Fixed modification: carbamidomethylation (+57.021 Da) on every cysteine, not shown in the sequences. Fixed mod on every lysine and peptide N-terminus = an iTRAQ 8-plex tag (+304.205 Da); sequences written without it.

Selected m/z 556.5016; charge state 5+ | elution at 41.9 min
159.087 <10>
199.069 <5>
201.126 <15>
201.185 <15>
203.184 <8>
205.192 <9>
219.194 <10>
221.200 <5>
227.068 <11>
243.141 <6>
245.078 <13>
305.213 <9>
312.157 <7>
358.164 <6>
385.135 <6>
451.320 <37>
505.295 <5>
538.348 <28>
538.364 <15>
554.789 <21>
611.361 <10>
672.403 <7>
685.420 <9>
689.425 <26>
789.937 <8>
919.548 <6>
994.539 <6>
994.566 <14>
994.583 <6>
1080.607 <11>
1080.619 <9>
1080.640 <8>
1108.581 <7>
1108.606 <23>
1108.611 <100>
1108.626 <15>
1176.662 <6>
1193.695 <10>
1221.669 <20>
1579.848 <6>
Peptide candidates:
  RLDFTGNLIEDIEDGTFSK, 0.90
Mods: only the fixed ones; Chemical formula: C109[13C]14H196N30[15N]2O40; Precursor error: +0.7 ppm; Explained intensity: 38%; Backbone bonds with an ion: 8 of 18; Source protein: Mimecan (OGN, A0ABI7X2D5); Protein positions: 147-165; Organism: Felis catus; Order taken from the database: R1-D3, F4-G6, I9-D11, I12-T16
Marked peaks: 305.213 [cleaved tag], 451.320 [y1], 538.348 [y2], 672.403 [b3-NH3], 685.420 [y3], 689.425 [b3], 789.937 [b11^2], 919.548 [b5-H2O], 994.566 [b6], 1080.607 [a7], 1108.606 [b7], 1193.695 [a8], 1221.669 [b8]

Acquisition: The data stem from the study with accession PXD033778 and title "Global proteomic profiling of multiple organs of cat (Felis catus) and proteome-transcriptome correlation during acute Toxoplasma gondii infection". The sample was obtained from Felis catus. Conditions of this sample: time: 7 days post-infection. Digestion protease: trypsin. These spectra were measured on TripleTOF 5600.